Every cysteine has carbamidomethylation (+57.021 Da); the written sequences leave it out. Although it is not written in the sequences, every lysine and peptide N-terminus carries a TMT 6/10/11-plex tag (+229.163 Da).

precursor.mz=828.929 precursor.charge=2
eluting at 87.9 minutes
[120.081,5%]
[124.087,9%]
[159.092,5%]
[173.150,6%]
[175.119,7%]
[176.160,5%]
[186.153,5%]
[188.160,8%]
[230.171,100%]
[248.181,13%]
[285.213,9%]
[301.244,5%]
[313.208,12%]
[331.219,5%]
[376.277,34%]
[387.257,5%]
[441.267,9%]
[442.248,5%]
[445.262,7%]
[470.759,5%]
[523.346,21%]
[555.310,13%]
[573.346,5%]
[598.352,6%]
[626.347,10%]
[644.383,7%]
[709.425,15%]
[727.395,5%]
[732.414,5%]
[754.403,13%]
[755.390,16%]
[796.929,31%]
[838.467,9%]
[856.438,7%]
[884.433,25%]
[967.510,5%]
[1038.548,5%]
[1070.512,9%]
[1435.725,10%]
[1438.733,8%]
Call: M(+15.99)QNAEEWFK 99%
Elemental formula: C69[13C]8H115N15[15N]2O21S | Intensity explained: 64% | Bond coverage: 6 of 8 | Neutral mass: 1655.843 Da
Labelled peaks: 120.081 -> immonium F | 159.092 -> immonium W | 230.171 -> intact tag | 376.277 -> y1 | 441.267 -> b2-CH4SO | 523.346 -> y2 | 555.310 -> b3-CH4SO | 626.347 -> b4-CH4SO | 709.425 -> y3 | 755.390 -> b5-CH4SO | 796.929 -> p-CH4SO++ | 838.467 -> y4 | 884.433 -> b6-CH4SO | 967.510 -> y5 | 1038.548 -> y6 | 1070.512 -> b7-CH4SO

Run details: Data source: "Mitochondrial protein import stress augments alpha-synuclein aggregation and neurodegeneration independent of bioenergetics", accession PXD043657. Biological source: Mus musculus. Sample details: material: spinal cord, Triton X-100 insoluble fraction; extract: 0.5% Triton X-100 insoluble fraction. Digestion protease: trypsin. Spectra were acquired on Orbitrap Fusion Lumos.